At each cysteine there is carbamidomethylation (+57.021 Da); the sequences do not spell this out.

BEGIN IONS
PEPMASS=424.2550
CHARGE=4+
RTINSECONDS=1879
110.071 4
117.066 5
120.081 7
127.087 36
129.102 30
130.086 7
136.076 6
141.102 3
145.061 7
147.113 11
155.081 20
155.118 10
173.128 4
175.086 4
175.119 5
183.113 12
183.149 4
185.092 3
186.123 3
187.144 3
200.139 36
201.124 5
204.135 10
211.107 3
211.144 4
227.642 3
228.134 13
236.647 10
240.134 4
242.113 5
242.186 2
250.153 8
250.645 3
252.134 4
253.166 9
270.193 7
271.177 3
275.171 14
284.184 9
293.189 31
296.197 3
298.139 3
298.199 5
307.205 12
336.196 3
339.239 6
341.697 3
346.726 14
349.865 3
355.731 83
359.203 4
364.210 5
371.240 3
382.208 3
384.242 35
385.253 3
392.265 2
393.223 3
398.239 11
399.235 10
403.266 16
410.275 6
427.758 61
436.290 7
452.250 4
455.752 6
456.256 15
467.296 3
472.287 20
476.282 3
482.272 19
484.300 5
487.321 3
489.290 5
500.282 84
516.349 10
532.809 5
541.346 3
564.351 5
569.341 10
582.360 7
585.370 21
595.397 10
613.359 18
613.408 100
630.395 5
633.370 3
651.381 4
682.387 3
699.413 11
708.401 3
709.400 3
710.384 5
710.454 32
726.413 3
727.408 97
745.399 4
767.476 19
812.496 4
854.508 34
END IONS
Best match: LRETLNISGPPLKAGK, near certain
Modified residues: none; Molecular formula: C75H132N22O22; Calculated mass: 1692.9887 Da; Precursor error: +1.3 ppm; Bond coverage: 13 of 15; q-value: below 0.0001; Protein's organism: Homo sapiens; Neutral mass: 1692.991 Da; Residues whose order the peaks leave open: L1-R2, L5-N6
Fragment assignments: 117.07 (internal-SG-CO), 127.09 (b2-NH3++), 129.10 (y1-H2O+), 130.09 (y1-NH3+), 145.06 (internal-SG), 147.11 (y1+), 155.08 (internal-GP), 173.13 (internal-IS-CO), 183.11 (internal-IS-H2O), 183.15 (internal-PL-CO), 186.12 (y2-H2O+), 200.14 (internal-KA), 201.12 (internal-IS), 204.14 (y2+), 211.14 (internal-PL), 228.13 (internal-LN), 242.11 (internal-SGP), 242.19 (internal-LK), 250.65 (b4++), 252.13 (internal-GPP), 253.17 (b2-NH3+), 270.19 (b2+), 275.17 (y3+), 307.21 (y6++), 339.24 (internal-PLK), 355.73 (y7++), 364.21 (b6++), 371.24 (a3+), 382.21 (b3-NH3+), 384.24 (y8++), 385.25 (y4-H2O+), 399.24 (b3+), 403.27 (y4+), 410.28 (internal-PLKA), 427.76 (y9++), 436.29 (internal-PPLK), 455.75 (b8-NH3++), 467.30 (internal-PLKAG), 472.29 (a4+), 482.27 (b4-H2O+), 484.30 (y10++), 500.28 (b4+), 516.35 (y5+), 532.81 (y11-NH3++), 564.35 (internal-PPLKAG), 613.41 (y6+), 699.41 (a6+), 709.40 (b6-H2O+), 710.38 (b6-NH3+), 710.45 (y7+), 727.41 (b6+), 767.48 (y8+), 854.51 (y9+)

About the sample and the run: The sample originates from Homo sapiens. Sample details: material: right atrium biopsy; clinical group: mitral valve regurgitation; fraction: 5. The digesting enzyme was trypsin. The fragmentation method was HCD, and the measurements were made on Q Exactive.